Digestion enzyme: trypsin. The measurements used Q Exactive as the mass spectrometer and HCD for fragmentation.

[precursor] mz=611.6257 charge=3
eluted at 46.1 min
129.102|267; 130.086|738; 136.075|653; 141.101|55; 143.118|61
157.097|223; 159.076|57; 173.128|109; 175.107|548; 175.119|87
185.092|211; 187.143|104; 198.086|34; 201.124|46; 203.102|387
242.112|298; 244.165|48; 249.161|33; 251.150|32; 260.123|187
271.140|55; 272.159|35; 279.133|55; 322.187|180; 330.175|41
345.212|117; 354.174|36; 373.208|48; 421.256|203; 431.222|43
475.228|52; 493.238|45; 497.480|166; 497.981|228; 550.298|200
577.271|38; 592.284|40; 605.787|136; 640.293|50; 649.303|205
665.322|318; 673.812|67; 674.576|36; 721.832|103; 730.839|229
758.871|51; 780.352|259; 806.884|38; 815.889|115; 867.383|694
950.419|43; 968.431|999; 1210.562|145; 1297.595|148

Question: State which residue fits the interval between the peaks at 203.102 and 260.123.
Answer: With a residue mass of 57.021, glycine (G) matches the gap of 57.021.

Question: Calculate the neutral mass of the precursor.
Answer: 1831.855 Da, calculated as (m/z − 1.00728) × 3.

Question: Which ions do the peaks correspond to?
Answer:
- 175.119: y(1) +R
- 322.187: y(2) +F
- 421.256: y(3) +V
- 550.298: y(4) +E
- 665.322: y(5) +D
- 780.352: y(6) +D
- 867.383: y(7) +S
- 968.431: y(8) +T
- 1210.562: y(9) +K(gg)
- 605.787: y(9)²⁺
- 1297.595: y(10) +S
- 649.303: y(10)²⁺
- 730.839: y(11)²⁺ +Y
- 815.889: y(13)²⁺ +GL
- 203.102: b(2) +TT
- 260.123: b(3) +G
- 373.208: b(4) +L
- 950.419: y(8)-H2O
- 640.293: y(10)-H2O²⁺
- 721.832: y(11)-H2O²⁺
- 806.884: y(13)-H2O²⁺
- 185.092: b(2)-H2O
- 242.112: b(3)-H2O
- 175.107: a(2)
- 345.212: a(4)
- 159.076: internal TG
- 272.159: internal TGL
- 330.175: internal SK(gg)
- 431.222: internal SK(gg)T
- 475.228: internal YSK(gg)-H2O
- 493.238: internal YSK(gg)
- 136.075: Imm-Y

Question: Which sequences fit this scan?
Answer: TTGLYSK(gg)TSDDEVFR
Confidence: 0.99

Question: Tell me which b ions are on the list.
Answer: b2, b3 and b4.